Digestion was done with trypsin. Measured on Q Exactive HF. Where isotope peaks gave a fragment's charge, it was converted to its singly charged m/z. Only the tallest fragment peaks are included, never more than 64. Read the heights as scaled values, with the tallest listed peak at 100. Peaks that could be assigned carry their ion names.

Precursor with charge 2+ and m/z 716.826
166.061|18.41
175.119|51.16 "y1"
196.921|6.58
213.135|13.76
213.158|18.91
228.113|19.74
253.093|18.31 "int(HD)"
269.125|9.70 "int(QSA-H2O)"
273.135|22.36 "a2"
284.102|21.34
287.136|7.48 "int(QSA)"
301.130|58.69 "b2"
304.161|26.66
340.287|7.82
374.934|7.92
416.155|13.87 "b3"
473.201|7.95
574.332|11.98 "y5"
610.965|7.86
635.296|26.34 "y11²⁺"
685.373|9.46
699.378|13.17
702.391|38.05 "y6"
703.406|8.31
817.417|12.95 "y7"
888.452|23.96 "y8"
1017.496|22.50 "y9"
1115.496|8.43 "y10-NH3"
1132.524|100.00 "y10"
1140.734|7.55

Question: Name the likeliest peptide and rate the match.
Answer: YHDEADQSALQR, probability 99%

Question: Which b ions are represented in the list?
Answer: b2 and b3.